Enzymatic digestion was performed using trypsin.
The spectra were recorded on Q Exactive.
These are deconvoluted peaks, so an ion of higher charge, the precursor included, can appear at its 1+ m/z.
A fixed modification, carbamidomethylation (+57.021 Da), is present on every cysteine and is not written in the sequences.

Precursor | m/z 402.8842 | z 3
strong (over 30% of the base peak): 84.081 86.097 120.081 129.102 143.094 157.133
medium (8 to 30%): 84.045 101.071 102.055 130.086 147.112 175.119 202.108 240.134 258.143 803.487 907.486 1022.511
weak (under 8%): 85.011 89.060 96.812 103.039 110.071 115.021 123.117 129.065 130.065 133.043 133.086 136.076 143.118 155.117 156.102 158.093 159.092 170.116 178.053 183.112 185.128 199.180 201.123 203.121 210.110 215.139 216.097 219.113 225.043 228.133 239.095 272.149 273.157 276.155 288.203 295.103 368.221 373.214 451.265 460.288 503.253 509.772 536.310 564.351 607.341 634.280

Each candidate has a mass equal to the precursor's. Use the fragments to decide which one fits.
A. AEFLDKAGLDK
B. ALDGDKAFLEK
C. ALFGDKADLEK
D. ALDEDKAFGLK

(B)
How many b and y ions does each candidate match? 1 for A, 8 for B, 4 for C and 4 for D.

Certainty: confident, 99%
Marked peaks: [(84.045, "imm(E-H2O)"), (84.081, "imm(K-NH3)"), (86.097, "imm(L/I)"), (102.055, "imm(E)"), (120.081, "imm(F)"), (129.102, "y1-H2O"), (130.086, "y1-NH3"), (147.112, "y1"), (157.133, "a2"), (185.128, "b2"), (219.113, "int(AF)"), (258.143, "y2-H2O"), (276.155, "y2"), (368.221, "y6^2"), (460.288, "int(KAFL)"), (503.253, "y9-NH3^2"), (536.310, "y4"), (607.341, "y5"), (907.486, "y8"), (1022.511, "y9")]